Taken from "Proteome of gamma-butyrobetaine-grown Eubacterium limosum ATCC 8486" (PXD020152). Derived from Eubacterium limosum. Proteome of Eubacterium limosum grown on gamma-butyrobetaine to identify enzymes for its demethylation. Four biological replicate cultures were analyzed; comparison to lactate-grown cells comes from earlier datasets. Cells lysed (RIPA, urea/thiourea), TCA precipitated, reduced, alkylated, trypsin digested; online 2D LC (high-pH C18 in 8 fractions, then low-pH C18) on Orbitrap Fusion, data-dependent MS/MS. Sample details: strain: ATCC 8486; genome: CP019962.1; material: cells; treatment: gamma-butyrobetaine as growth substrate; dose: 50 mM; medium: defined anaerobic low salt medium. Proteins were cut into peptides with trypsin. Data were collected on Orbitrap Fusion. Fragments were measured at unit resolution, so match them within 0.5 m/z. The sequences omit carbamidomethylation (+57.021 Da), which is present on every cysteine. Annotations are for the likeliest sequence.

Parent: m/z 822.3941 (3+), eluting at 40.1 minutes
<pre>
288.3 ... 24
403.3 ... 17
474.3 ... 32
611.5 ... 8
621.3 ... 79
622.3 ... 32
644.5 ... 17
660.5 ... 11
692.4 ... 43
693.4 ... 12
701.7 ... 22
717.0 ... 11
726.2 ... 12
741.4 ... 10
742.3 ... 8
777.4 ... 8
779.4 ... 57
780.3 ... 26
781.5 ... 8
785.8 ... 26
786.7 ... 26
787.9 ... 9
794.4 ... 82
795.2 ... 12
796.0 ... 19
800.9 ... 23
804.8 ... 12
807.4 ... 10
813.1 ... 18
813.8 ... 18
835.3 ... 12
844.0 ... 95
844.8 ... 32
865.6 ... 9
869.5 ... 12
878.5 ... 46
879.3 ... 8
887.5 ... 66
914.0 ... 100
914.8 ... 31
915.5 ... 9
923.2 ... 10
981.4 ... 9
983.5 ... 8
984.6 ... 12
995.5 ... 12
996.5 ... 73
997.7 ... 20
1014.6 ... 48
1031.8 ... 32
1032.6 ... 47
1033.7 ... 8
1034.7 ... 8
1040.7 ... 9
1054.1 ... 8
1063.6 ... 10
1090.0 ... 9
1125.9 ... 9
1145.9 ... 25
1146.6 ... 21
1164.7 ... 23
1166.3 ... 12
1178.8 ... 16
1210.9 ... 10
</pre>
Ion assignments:
m/z 288.3: y2
m/z 403.3: y3
m/z 474.3: y4
m/z 621.3: y5
m/z 622.3: y5 iso1
m/z 660.5: y13^2
m/z 692.4: y6
m/z 693.4: y6 iso1
m/z 701.7: b14^2
m/z 779.4: y7
m/z 780.3: y7 iso1
m/z 794.4: b16^2
m/z 844.0: b17^2
m/z 878.5: y8
m/z 879.3: y8 iso1
m/z 887.5: b18^2
m/z 914.0: b19-H2O^2
m/z 923.2: b19^2
m/z 996.5: b20^2
m/z 1031.8: b21^2
Match: LDISCDGAEGQAALDAVSAFADIR
Confidence: very likely, 90%
Precursor mass error: +2.6 ppm
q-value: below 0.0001
Source protein: Uncharacterized protein (B2M23_09160, A0AAC9QU81)
Protein positions: 106-129
Taxon: Eubacterium limosum
Neutral mass: 2464.160 Da
Residues whose order the peaks leave open: L1-Q11, A12-L14, D15-A16, I23-R24